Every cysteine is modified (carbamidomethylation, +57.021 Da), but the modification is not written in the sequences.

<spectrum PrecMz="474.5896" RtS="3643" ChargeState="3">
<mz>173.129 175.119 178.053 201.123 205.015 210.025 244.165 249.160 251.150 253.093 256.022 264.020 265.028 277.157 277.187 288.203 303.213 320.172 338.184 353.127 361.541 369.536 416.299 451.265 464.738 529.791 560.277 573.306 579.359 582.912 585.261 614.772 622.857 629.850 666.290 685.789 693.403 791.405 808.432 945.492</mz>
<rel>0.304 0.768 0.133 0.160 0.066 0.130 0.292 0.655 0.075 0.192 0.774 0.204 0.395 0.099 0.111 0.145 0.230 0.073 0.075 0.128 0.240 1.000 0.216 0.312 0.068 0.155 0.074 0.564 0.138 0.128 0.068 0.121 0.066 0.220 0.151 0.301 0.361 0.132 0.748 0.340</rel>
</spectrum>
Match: YLSLHDNKYIR (near certain, 99%)
Mass error: +0.5 ppm
Matched intensity: 54%
Bond coverage: 10 of 10
Protein match: WD repeat-containing protein 82 (Wdr82, Q8BFQ4)
Protein positions: 91-101
Species: Mus musculus
Peaks accounted for: [(175.119, "y1+"), (288.203, "y2+"), (451.265, "y3+"), (579.359, "y4+"), (693.403, "y5+"), (808.432, "y6+"), (945.492, "y7+"), (529.791, "y8++"), (573.306, "y9++"), (629.850, "y10++"), (277.157, "b2+"), (791.405, "y6-NH3+"), (464.738, "y7-NH3++"), (249.160, "a2+"), (173.129, "internal LS-CO"), (201.123, "internal LS"), (251.150, "internal LH"), (253.093, "internal HD"), (320.172, "internal SLH-H2O"), (338.184, "internal SLH")]

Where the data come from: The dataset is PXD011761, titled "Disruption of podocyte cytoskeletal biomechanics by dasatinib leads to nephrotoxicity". The sample was prepared from Mus musculus. Sample details: strain: conditionally immortalized mouse podocyte line; material: differentiated podocytes (cultured cells); treatment: dasatinib; dose: 2 µM; time: 1 h treatment; extract: phosphotyrosine immunoprecipitation, in-gel trypsin digest. Protein digestion was performed with trypsin. Spectra from Q Exactive.